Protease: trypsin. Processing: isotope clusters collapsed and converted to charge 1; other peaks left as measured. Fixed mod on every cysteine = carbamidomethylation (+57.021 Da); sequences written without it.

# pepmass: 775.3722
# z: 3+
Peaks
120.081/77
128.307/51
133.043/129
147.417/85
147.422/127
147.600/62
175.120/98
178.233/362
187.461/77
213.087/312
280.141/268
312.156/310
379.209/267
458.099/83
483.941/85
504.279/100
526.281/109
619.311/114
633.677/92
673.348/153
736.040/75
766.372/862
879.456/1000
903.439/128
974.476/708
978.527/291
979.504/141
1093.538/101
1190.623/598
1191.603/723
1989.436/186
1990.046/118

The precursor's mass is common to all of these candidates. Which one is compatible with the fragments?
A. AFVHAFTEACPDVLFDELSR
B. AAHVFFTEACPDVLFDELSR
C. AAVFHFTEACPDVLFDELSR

Which one? B, AAHVFFTEACPDVLFDELSR.

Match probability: 99%
Explained peaks: 175.120 (y1 +R), 504.279 (y4 +ELS), 619.311 (y5 +D), 766.372 (y6 +F), 879.456 (y7 +L), 978.527 (y8 +V), 1093.538 (y9 +D), 1190.623 (y10 +P), 280.141 (b3 +AAH), 379.209 (b4 +V), 526.281 (b5 +F), 673.348 (b6 +F), 903.439 (b8 +TE), 974.476 (b9 +A), 213.087 (internal PD), 312.156 (internal PDV), 120.081 (imm(F)), 133.043 (imm(C(cam)))